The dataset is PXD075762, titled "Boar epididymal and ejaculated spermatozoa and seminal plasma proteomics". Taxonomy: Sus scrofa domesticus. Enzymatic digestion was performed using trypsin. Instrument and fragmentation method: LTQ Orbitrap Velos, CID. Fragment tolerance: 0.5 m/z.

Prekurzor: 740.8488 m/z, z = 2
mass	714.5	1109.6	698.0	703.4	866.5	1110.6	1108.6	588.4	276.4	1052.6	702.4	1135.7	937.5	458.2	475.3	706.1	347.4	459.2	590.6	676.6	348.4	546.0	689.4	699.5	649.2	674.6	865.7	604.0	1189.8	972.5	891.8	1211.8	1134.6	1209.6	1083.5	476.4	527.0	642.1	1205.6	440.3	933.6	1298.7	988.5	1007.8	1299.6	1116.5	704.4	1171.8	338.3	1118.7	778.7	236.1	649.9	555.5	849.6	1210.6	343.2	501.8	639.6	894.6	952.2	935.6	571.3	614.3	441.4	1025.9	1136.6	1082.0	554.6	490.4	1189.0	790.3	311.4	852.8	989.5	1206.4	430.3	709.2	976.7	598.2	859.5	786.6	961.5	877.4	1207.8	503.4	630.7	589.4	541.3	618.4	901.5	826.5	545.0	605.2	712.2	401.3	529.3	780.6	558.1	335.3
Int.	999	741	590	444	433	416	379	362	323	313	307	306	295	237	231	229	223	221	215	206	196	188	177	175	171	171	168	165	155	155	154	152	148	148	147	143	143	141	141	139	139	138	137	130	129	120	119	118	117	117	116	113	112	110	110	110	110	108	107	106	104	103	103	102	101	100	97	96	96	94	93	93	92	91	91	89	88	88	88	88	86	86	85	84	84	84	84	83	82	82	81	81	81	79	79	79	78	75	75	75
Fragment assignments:
y2 276.4
y3 347.4
y4 475.3
y5 588.4
y6 702.4
y10 1108.6
y11 1209.6
b5 430.3
b11 1134.6
b12 1205.6
y4-17 458.2
b10-18 988.5
b11-18 1116.5
y5 iso1 589.4
b10-18 iso1 989.5
y11 iso1 1210.6
Ranking: {"SPSTGDAYNLQAKE": "confident"}
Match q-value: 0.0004
Protein match: Uncharacterized protein (A0A8D1H4Y1)
Species: Sus scrofa
Neutral mass: 1479.683 Da
Residues whose order the peaks leave open: S1-S3, D6-Y8, K13-E14